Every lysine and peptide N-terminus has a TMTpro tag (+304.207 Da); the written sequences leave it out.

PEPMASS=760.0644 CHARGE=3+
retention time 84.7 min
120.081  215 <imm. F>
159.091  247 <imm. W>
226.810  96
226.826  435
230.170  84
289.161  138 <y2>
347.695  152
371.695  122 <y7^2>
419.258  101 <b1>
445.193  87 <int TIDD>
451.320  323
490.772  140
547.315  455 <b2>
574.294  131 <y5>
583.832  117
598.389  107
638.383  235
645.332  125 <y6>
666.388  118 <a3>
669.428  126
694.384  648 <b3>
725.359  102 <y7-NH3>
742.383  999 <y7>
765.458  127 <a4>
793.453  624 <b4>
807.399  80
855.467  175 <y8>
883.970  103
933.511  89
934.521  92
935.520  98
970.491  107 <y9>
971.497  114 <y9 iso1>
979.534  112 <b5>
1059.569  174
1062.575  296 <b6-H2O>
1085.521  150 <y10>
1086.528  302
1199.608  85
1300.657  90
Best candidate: NQFVWTIDDIPAGVENR - 0.99
Chemical formula: C96[13C]7H157N25[15N]2O31; Intensity explained: 64%; Bonds covered: 12 of 16; Protein match: Uncharacterized protein (Bd2391, Q6MKJ7); Order taken from the database: T6-I7, G13-E15, N16-R17

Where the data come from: Taxonomy: Bdellovibrio bacteriovorus HD100. Recorded for this sample: strain: HD100 and K-12 MG1655; material: cell pellet; genotype: wild type; medium: Ca/HEPES buffer. Digestion: trypsin. Note that the instrument was Orbitrap Fusion Lumos.